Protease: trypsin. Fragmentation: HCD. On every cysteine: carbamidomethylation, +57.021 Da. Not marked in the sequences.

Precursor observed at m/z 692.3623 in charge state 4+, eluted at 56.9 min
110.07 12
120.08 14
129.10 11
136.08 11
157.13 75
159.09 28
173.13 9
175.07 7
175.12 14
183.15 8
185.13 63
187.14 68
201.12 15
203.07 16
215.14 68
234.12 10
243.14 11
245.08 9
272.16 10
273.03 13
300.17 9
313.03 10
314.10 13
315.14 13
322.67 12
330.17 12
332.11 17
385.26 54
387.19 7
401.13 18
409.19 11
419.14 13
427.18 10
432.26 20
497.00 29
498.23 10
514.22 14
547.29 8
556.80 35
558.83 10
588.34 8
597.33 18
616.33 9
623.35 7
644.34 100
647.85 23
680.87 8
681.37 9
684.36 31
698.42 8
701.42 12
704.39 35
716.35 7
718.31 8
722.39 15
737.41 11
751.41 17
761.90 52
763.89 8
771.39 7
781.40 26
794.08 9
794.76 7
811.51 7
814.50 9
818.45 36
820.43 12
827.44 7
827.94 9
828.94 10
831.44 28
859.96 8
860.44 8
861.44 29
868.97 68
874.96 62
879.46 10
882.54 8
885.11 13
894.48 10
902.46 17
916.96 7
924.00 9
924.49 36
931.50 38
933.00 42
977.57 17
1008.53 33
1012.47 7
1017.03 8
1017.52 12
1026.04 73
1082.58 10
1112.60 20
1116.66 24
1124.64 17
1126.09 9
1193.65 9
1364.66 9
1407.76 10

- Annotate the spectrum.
  110.07 [immonium H] | 157.13 [a2] | 159.09 [immonium W] | 173.13 [SL-CO internal] | 175.07 [SD-CO internal] | 175.12 [y1] | 185.13 [b2] | 187.14 [TL-CO internal] | 201.12 [SL internal] | 203.07 [SD internal] | 215.14 [TL internal] | 245.08 [DE internal] | 272.16 [b3] | 300.17 [LW internal] | 314.10 [SDE-H2O internal] | 315.14 [WQ internal] | 322.67 [y6(2+)] | 330.17 [ESL internal] | 332.11 [SDE internal] | 387.19 [b4] | 419.14 [SDES internal] | 432.26 [y4] | 547.29 [y5] | 597.33 [y11(2+)] | 644.34 [y6] | 647.85 [y12(2+)] | 684.36 [y18(3+)] | 704.39 [y13(2+)] | 716.35 [b7] | 761.90 [y14(2+)] | 781.40 [y7] | 794.08 [y21(3+)] | 818.45 [y15(2+)] | 859.96 [y16-H2O(2+)] | 861.44 [y23(3+)] | 868.97 [y16(2+)] | 885.11 [y24(3+)] | 894.48 [y8] | 924.00 [y17-H2O(2+)] | 924.49 [y17-NH3(2+)] | 933.00 [y17(2+)] | 1008.53 [y9] | 1012.47 [b9-H2O] | 1017.52 [y18-NH3(2+)] | 1026.04 [y18(2+)] | 1082.58 [y19(2+)] | 1193.65 [y11] | 1407.76 [y13]

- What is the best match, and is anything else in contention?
  LASDESLWQTLDLTGKNLHPDVTGR
P(correct): 99%

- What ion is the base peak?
  m/z 644.34 is y6: the last 6 residues (PDVTGR), charge 1+.

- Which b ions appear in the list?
  b2, b3, b4 and b7.

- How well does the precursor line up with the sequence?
  Calc. m/z 692.3569, error +7.8 ppm.